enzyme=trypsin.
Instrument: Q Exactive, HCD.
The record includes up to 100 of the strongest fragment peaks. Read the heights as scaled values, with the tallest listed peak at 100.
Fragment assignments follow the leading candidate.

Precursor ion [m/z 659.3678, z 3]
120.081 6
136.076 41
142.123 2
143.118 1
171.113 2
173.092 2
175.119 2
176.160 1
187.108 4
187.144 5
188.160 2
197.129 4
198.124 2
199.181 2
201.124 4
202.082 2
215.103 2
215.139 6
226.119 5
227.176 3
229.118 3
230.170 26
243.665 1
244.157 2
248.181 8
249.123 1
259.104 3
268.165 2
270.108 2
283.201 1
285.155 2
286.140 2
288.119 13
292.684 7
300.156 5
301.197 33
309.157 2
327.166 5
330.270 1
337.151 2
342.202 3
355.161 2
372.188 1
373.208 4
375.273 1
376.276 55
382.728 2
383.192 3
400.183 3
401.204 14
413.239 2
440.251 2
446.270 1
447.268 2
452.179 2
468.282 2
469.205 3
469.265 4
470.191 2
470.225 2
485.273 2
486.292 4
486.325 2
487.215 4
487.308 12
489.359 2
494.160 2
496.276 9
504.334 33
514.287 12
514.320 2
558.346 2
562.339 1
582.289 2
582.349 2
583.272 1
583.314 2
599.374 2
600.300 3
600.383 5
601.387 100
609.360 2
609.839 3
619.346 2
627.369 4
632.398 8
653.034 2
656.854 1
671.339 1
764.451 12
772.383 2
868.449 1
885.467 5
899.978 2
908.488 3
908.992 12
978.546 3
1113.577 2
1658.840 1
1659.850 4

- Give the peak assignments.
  [(376.276, "y1 +K[TMT6plex]"), (504.334, "y2 +Q"), (601.387, "y3 +P"), (301.197, "y3 2+"), (764.451, "y4 +Y"), (382.728, "y4 2+"), (978.546, "y6 +DV"), (215.139, "b2 +IT"), (401.204, "b4 +AD"), (514.287, "b5 +L"), (627.369, "b6 +L"), (885.467, "b9 +SNG"), (1113.577, "b11 +ID"), (486.325, "y2-H2O"), (487.308, "y2-NH3"), (244.157, "y2-NH3 2+"), (292.684, "y3-NH3 2+"), (197.129, "b2-H2O"), (268.165, "b3-H2O"), (383.192, "b4-H2O"), (496.276, "b5-H2O"), (609.360, "b6-H2O"), (868.449, "b9-NH3"), (187.144, "a2"), (373.208, "a4"), (486.292, "a5"), (599.374, "a6"), (143.118, "int(GI-CO)"), (171.113, "int(GI)"), (173.092, "int(TA)"), (187.108, "int(DV-CO)"), (198.124, "int(PQ-CO)"), (199.181, "int(LL-CO)"), (201.124, "int(LS)"), (202.082, "int(SN)"), (215.103, "int(DV)"), (226.119, "int(PQ)"), (227.176, "int(LL)"), (229.118, "int(DL)"), (259.104, "int(SNG)"), (270.108, "int(TAD-H2O)"), (285.155, "int(NGI)"), (286.140, "int(GID)"), (288.119, "int(TAD)"), (300.156, "int(ADL)"), (342.202, "int(DLL)"), (372.188, "int(LSNG)"), (400.183, "int(NGID)"), (413.239, "int(ADLL)"), (136.076, "Imm-Y"), (230.170, "cleaved tag")]

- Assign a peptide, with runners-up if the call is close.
  ITADLLSNGIDVYPQK[TMT6plex]
Match confidence: near certain, 99%

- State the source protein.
  Septin-9 (SEPTIN9, Q9UHD8), residues 461 to 476.

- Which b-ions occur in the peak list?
  b2, b4, b5, b6, b9 and b11.